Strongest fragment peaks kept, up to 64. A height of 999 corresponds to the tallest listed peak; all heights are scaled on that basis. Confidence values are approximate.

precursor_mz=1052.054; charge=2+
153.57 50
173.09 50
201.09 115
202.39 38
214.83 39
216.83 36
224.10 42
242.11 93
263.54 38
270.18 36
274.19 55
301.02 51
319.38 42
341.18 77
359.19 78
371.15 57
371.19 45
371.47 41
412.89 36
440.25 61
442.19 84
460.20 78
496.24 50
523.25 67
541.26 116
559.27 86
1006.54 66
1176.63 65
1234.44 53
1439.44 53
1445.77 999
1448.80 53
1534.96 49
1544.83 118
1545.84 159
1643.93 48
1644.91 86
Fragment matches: 274.19 [y2+ +VR] | 1176.63 [y10+] | 1445.77 [y13+ +PAT] | 1544.83 [y14+ +V] | 201.09 [b2+ +AE] | 460.20 [b5+ +STA] | 559.27 [b6+ +V] | 371.15 [b4-H2O+] | 442.19 [b5-H2O+] | 541.26 [b6-H2O+] | 173.09 [a2+] | 270.18 [AVV internal] | 440.25 [PATGL internal] | 1545.84 [y14+ isotope]
Shortlist:
  AESTAVVPATGLQQYLAEVR - 90%
Chemical formula: C92H151N25O31
Share of listed intensity explained: 63%
Residues whose order the peaks leave open: A1-E2, S3-A5, P8-T10, G11-E18, V19-R20

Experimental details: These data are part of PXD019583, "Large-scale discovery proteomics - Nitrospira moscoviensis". Sample origin: Nitrospira moscoviensis. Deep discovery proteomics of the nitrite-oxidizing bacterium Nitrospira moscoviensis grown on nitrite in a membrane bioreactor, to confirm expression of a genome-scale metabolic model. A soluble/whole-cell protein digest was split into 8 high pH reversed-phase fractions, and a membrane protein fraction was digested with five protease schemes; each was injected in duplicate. Sample details: run type: fraction series; strain: M-1; genome: NZ_CP011801.1; material: cells; medium: NOB mineral salts medium with nitrite; setting: membrane bioreactor, steady state; extract: soluble protein fraction, high pH reversed-phase fractionated; fraction: high pH fraction 5. Proteins were subjected to digestion with trypsin. For these measurements the instrument was Q Exactive.